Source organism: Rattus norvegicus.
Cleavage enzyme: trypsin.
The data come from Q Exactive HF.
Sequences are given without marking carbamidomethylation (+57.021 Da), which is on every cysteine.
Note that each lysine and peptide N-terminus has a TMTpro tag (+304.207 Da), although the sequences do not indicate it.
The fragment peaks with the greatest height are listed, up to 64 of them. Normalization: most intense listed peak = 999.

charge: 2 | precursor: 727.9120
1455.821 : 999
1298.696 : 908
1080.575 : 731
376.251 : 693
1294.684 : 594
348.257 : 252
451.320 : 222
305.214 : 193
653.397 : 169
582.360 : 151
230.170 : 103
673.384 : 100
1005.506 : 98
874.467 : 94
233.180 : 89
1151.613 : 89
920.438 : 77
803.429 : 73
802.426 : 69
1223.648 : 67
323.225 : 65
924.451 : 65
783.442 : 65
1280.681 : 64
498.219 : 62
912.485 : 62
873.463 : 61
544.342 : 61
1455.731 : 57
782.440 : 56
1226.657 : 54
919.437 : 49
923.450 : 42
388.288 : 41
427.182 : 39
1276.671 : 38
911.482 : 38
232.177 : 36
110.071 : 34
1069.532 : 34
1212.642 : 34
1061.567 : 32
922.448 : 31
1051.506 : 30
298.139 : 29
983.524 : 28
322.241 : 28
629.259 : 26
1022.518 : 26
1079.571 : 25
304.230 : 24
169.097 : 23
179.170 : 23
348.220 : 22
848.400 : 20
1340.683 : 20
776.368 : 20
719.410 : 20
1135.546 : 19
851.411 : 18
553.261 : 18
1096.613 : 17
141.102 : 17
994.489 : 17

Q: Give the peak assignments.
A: 451.320 y1 +K; 582.360 y2 +M; 653.397 y3 +A; 782.440 y4 +E; 911.482 y5 +E; 1079.571 y7 +PA; 376.251 b1 +A; 544.342 b3 +PA; 673.384 b4 +E; 802.426 b5 +E; 873.463 b6 +A; 1061.567 y7-H2O; 348.257 a1; 298.139 internal PAE; 427.182 internal PAEE; 498.219 internal PAEEA; 629.259 internal PAEEAM; 305.214 cleaved tag

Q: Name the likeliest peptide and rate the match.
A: {"APAEEAMK": "almost certain"}

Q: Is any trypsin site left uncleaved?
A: The peptide contains none.

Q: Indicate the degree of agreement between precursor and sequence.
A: We calculate m/z 727.9121, so the error is -0.1 ppm.